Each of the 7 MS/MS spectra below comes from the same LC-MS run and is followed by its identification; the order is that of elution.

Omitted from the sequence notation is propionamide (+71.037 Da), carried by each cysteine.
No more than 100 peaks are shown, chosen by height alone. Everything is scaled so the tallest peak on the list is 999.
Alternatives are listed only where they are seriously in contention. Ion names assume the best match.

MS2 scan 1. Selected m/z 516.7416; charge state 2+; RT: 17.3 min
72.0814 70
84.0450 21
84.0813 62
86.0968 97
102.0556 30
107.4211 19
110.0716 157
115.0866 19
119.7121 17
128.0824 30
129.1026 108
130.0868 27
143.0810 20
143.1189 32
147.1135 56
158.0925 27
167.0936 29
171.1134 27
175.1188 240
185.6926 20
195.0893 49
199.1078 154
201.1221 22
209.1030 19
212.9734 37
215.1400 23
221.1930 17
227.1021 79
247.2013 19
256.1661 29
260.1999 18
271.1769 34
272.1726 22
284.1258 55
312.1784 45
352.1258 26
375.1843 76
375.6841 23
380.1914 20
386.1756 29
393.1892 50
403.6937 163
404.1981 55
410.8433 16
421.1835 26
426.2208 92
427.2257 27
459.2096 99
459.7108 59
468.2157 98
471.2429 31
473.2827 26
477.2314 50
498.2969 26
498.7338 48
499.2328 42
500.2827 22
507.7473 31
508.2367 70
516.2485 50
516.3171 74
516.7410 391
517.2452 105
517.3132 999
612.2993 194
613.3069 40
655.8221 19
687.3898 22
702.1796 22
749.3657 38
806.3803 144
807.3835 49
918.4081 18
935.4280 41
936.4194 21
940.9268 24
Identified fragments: Imm-E-H2O 84.0450, Imm-E 102.0556, Imm-H 110.0716, y1-NH3 158.0925, int(GH-CO) 167.0936, y1 175.1188, int(GH) 195.0893, a2 199.1078, b2 227.1021, b3 284.1258, y2 312.1784, y5(2+) 375.1843, y5(2+) 13C 375.6841, a4 393.1892, y6(2+) 403.6937, y6(2+) 13C 404.1981, b4 421.1835, y3 426.2208, y3 13C 427.2257, y7-H2O(2+) 459.2096, y7-H2O(2+) 13C 459.7108, y7(2+) 468.2157, prec(2+) 516.7410, prec(2+) 13C 517.2452, y4 612.2993, y4 13C 613.3069, y5 749.3657, y6 806.3803, y6 13C 807.3835, y7-NH3 918.4081, y7 935.4280
Proposed peptide: PEGHWNHR
Match probability: 0.99
Competing matches: none in contention

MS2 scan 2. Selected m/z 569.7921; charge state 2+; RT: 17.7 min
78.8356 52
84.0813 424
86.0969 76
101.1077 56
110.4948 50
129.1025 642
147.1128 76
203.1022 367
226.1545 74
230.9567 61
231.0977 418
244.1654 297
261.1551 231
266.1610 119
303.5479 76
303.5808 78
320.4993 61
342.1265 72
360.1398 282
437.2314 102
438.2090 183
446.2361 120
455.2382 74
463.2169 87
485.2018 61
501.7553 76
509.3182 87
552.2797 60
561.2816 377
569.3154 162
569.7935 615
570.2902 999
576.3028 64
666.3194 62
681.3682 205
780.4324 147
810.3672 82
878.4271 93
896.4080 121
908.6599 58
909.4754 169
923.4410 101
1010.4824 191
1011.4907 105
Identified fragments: Imm-K-NH3 84.0813, Imm-L/I 86.0969, a1 101.1077, y1-H2O 129.1025, y1 147.1128, y3 261.1551, y5 463.2169, prec-NH3(2+) 561.2816, prec(2+) 569.7935, y6 576.3028, y8 810.3672, b8 878.4271, y9 923.4410, y10 1010.4824, y10 13C 1011.4907
Proposed peptide: KSIM(+31.99)ALSDGGK
Match probability: 0.90
Competing matches: none in contention

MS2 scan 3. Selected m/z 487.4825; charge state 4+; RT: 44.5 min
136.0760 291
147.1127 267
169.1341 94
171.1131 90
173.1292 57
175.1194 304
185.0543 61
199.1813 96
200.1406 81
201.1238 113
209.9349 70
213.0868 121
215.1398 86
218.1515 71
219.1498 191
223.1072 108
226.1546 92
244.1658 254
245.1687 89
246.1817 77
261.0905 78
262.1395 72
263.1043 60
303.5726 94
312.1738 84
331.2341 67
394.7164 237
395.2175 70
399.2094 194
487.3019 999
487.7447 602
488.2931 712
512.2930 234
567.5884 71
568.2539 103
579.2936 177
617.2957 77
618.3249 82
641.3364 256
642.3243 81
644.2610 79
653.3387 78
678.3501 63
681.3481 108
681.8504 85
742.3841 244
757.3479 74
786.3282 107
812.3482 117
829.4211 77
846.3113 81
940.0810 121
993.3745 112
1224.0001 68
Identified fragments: y1 175.1194, a2 219.1498, y2 312.1738, y3 399.2094, y4 512.2930, y5 641.3364, y6 742.3841
Proposed peptide: VFDENKEDDLTELSHR
Match probability: 0.90
Competing matches: none in contention

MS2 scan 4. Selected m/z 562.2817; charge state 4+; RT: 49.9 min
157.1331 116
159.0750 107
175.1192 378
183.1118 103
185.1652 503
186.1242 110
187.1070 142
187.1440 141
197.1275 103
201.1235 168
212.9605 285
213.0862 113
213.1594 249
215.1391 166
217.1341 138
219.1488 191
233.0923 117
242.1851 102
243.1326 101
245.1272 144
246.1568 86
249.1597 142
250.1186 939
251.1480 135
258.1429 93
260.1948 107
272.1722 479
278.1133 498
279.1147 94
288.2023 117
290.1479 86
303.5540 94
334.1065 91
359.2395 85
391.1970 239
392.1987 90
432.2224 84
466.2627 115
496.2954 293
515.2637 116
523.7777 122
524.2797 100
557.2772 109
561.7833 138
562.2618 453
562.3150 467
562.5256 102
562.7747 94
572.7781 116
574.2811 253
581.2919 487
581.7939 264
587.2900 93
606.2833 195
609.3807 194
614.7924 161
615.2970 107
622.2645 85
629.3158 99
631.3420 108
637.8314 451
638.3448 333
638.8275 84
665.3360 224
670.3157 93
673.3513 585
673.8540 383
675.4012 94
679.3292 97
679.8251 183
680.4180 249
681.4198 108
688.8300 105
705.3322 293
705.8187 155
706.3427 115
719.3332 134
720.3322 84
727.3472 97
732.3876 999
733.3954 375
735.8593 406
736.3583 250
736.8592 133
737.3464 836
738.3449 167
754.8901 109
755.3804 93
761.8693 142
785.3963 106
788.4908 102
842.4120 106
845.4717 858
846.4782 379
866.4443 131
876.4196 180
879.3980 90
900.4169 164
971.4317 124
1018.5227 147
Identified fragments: y1 175.1192, y2 246.1568, y3 359.2395, y8(2+) 466.2627, y4 496.2954, y9-NH3(2+) 515.2637, y9(2+) 523.7777, y9(2+) 13C 524.2797, y10-NH3(2+) 572.7781, b6 574.2811, y10(2+) 581.2919, y10(2+) 13C 581.7939, y5 609.3807, y11-NH3(2+) 629.3158, y11(2+) 637.8314, y12(2+) 673.3513, y12(2+) 13C 673.8540, y6 680.4180, y6 13C 681.4198, b13-H2O(2+) 705.8187, b7-H2O 719.3332, b7-H2O 13C 720.3322, b7 737.3464, b7 13C 738.3449, y13(2+) 754.8901, b8 900.4169, b9 971.4317
Proposed peptide: KSGVSDYYALDDNHALHLAR via the M+1 peak
Match probability: 0.99
Competing matches: none in contention

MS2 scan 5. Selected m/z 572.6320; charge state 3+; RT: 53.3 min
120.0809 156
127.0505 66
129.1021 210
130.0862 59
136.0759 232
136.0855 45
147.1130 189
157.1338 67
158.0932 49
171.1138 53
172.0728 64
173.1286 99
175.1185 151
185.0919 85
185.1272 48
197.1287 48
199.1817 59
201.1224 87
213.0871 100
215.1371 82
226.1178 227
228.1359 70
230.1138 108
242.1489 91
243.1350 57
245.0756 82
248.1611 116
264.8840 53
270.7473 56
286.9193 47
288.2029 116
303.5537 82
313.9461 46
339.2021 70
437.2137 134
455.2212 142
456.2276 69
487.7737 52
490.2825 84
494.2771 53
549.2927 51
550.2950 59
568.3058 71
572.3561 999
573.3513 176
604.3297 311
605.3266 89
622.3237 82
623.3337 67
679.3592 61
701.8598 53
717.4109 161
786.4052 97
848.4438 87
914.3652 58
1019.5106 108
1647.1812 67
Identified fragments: y1-H2O 129.1021, y1-NH3 130.0862, y1 147.1130, b2-NH3 213.0871, b2 230.1138, y2 248.1611, int(PQI) 339.2021, b4-H2O 437.2137, b4 455.2212, b4 13C 456.2276, y4 490.2825, b5-H2O 550.2950, b5 568.3058, y5 604.3297, y11-NH3(2+) 622.3237, y6 717.4109, y7 848.4438, y9 1019.5106
Proposed peptide: QTPQIQGNMINLETK via the M+1 peak
Match probability: 0.99
Competing matches: none in contention

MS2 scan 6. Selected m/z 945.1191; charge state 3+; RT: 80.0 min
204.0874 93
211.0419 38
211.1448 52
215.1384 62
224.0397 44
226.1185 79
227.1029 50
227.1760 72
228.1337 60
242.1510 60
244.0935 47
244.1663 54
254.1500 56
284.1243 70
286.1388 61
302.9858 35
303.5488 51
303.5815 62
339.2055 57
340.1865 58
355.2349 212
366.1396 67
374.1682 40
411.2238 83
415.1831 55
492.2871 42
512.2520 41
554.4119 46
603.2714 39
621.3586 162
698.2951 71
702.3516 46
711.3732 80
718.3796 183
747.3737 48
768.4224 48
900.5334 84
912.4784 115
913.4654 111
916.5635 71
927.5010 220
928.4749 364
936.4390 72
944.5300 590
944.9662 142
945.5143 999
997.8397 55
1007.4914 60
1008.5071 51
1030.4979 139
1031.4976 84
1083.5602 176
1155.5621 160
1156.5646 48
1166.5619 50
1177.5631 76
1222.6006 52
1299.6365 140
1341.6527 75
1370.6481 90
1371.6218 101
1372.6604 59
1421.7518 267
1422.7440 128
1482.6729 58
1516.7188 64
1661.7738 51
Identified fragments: int(EPG) 284.1243, b3 286.1388, int(EPI) 340.1865, y3 411.2238, b4 415.1831, y9-H2O(2+) 512.2520, y5 621.3586, b7 698.2951, y6 768.4224, y8 912.4784, b10 1007.4914, y10 1155.5621, y10 13C 1156.5646, b12-H2O 1299.6365, y12 1341.6527
Proposed peptide: GEVEPGEPIVFYCSVNEGSFPITYK via the M+1 peak
Match probability: 0.90
Competing matches: none in contention

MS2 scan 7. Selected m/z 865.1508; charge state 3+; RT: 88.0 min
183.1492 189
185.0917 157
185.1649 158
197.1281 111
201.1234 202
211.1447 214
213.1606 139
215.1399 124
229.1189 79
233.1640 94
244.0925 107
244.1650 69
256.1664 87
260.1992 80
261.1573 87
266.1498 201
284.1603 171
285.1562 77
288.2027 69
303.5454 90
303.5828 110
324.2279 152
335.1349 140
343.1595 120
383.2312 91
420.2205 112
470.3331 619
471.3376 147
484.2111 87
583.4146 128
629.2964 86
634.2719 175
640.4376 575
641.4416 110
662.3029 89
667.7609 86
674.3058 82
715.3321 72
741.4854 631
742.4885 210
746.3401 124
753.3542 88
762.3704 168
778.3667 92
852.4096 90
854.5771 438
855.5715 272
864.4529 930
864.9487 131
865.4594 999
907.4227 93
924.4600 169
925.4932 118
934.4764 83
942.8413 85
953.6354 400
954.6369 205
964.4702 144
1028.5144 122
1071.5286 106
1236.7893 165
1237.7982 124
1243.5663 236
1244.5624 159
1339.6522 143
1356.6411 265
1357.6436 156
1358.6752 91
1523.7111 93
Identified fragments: int(LP-CO) 183.1492, int(PS) 185.0917, int(VI-CO) 185.1649, int(IT-H2O) 197.1281, int(SL) 201.1234, int(LP) 211.1447, int(VI) 213.1606, int(IT) 215.1399, int(DL) 229.1189, int(LF-CO) 233.1640, y2 260.1992, int(LF) 261.1573, int(PSV-H2O) 266.1498, int(PSV) 284.1603, int(GNL) 285.1562, int(LPL) 324.2279, b3 335.1349, int(PSVV) 383.2312, y4 470.3331, y4 13C 471.3376, y5 583.4146, y6 640.4376, y6 13C 641.4416, y7 741.4854, y7 13C 742.4885, b7-NH3 778.3667, y8 854.5771, b8-NH3 907.4227, b8 924.4600, y9 953.6354, y9 13C 954.6369, b9 1071.5286, y12 1236.7893, y12 13C 1237.7982, b11 1243.5663, b11 13C 1244.5624, b12 1356.6411, b12 13C 1357.6436, b14-NH3 1523.7111
Proposed peptide: YGNLFSLEFGDLPSVVITGLPLIK via the M+1 peak
Match probability: 0.99
Competing matches: none in contention

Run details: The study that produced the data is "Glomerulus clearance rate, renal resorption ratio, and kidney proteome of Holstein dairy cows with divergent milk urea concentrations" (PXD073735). The sample derives from Bos taurus. The sample: strain: German Holstein; material: kidney cortex and medulla; medium: total mixed ration, 15% crude protein. Proteolysis: trypsin. Acquisition instrument: Q Exactive HF.